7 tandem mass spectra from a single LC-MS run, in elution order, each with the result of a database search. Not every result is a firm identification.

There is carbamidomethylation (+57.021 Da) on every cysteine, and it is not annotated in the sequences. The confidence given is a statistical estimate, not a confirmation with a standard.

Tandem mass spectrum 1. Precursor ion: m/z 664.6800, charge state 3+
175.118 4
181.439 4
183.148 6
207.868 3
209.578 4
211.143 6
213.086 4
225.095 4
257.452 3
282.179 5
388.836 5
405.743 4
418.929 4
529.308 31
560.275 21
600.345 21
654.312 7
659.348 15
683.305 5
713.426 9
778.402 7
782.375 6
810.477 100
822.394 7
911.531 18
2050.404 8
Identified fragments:
175.118: y1 +R
529.308: y5
600.345: y6 +A
713.426: y7 +L
810.477: y8 +P
405.743: y8++
911.531: y9 +T
654.312: b6
782.375: b7 +Q
213.086: b2-NH3
183.148: internal-PL-CO
211.143: internal-PL
225.095: internal-HS
282.179: internal-PLA
Call: QTHSSLQNGQTPLAPSAVR [fairly high, 90%]

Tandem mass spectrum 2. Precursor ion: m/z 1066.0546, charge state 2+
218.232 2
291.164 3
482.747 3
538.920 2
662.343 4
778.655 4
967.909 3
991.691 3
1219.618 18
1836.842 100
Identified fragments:
291.164: y3 +SGK
662.343: y7
1219.618: y13
Call: LDSLNQQIGTQSAIAQTASGK [low, 60%]; other [low, 40%]

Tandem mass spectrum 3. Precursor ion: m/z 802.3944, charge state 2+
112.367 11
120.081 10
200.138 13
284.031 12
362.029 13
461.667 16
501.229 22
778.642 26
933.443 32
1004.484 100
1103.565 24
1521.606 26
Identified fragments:
933.443: y9
1004.484: y10 +A
1103.565: y11 +V
501.229: b5
Call: DSLNAVAGATADLEEK [low, 60%]; other [low, 40%]

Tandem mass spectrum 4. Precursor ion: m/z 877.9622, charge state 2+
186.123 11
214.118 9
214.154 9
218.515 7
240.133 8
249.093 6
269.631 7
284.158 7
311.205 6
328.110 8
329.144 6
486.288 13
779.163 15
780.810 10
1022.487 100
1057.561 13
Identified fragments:
486.288: y4
1057.561: y9
214.118: b2 +NV
329.144: b3 +D
186.123: a2
Call: NVDQLQTVIEEPELK [fairly high, 90%]

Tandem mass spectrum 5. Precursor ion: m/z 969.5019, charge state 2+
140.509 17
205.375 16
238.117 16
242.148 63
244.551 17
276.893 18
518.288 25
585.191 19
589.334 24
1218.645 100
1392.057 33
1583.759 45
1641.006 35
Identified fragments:
518.288: y5
589.334: y6 +A
1218.645: y12
1583.759: y15 +SYD
242.148: b3 +IGA
Call: IGAISYDPSGQFLAIGSNK [fairly high, 90%]

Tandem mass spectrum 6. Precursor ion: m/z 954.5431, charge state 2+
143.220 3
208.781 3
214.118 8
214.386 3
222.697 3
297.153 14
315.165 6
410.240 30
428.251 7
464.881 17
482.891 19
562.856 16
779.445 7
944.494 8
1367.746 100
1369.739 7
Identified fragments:
944.494: y9
1367.746: y14
214.118: b2 +NV
315.165: b3 +T
428.251: b4 +L
297.153: b3-H2O
410.240: b4-H2O
Call: NVTLIPGVGIGPEITNSVK [fairly high, 90%]

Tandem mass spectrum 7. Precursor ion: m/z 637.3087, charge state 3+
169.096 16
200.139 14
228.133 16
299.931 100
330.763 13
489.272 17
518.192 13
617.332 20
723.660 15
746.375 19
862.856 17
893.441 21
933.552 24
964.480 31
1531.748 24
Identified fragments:
489.272: y4
617.332: y5 +Q
746.375: y6 +E
893.441: y7 +F
964.480: y8 +A
518.192: b4
Call: ECDIFIPAAFEQTVNR [fairly high, 90%]

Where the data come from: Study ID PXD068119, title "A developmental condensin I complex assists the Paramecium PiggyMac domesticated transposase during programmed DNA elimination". Origin (species): Paramecium tetraurelia. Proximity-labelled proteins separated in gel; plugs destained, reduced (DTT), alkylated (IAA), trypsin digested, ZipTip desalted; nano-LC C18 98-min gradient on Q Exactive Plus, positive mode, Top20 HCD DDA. The protease here was trypsin.